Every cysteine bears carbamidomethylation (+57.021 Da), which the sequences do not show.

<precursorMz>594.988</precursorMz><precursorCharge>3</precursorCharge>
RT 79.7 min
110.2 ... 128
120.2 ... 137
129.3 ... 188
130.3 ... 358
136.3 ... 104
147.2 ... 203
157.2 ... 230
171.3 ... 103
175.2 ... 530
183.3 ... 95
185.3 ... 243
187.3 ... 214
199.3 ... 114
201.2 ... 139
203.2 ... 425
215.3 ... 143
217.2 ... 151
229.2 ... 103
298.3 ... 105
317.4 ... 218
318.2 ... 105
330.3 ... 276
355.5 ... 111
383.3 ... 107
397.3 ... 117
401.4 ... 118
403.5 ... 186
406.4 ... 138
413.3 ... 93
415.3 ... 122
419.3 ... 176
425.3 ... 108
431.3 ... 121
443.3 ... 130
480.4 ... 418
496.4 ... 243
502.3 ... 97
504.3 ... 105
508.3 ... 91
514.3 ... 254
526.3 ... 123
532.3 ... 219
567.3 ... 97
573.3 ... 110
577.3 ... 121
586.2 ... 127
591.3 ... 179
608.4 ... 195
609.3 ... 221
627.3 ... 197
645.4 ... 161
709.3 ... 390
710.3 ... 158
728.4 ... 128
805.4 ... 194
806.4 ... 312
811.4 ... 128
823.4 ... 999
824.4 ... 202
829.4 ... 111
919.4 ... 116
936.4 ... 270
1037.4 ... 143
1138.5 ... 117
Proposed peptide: TTTDLLTTLNTQYGLK (prob. 99%)
Modifications: none; Elemental formula: C78H131N19O28; Protein match: Virion structural protein (SPN3US_0141, G5DEN4); Position in protein: 90-105
Assignments:
823.4	y7
175.2	a2
203.2	b2
480.4	y4
709.3	y6
806.4	y7-NH3
936.4	y8
514.3	b5-H2O
532.3	b5
317.4	y3
147.2	y1
824.4	y7 M+1
627.3	b6-H2O
608.4	y5
805.4	y7-H2O
419.3	b4
645.4	b6
710.3	y6 M+1
1037.4	y9
728.4	b7-H2O
1138.5	y10
355.5	y6(2+)
136.3	imm Y

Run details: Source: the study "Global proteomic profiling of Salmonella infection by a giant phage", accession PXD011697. The sample comes from Salmonella phage SPN3US. Sample conditions: material: cells; medium: M9CA medium with glucose. Peptides were produced with trypsin as the protease. Data were collected on Orbitrap Fusion Lumos. Fragment m/z values are accurate only to about 0.5.